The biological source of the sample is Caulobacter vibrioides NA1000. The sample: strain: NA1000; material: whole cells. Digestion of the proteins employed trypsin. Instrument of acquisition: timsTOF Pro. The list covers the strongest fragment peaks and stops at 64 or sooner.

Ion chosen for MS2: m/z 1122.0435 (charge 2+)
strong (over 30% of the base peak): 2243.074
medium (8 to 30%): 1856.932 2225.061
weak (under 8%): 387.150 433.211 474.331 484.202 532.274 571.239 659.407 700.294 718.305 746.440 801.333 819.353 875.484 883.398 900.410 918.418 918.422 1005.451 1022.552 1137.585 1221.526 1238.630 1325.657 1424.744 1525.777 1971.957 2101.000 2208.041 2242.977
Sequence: AAEDPSFTVSTDFESGQTILK (secure, 99%)
Calculated monoisotopic mass: 2242.0641 Da; Explained intensity: 90%; Bonds covered: 15 of 20; Protein: Elongation factor G (fusA, B8H414); Taxon: Caulobacter vibrioides; Termini: one end was not made by the enzyme
Matched peaks: 387.150 [b4]; 433.211 [internal PSFT]; 474.331 [y4]; 484.202 [b5]; 532.274 [internal PSFTV]; 571.239 [b6]; 659.407 [y6]; 700.294 [b7-18]; 718.305 [b7]; 746.440 [y7]; 819.353 [b8]; 875.484 [y8]; 900.410 [b9-18]; 918.422 [b9]; 1005.451 [b10]; 1022.552 [y9]; 1137.585 [y10]; 1221.526 [b12]; 1238.630 [y11]; 1325.657 [y12]; 1525.777 [y14]; 1856.932 [y17]; 1971.957 [y18]; 2101.000 [y19]; 2243.074 [parent]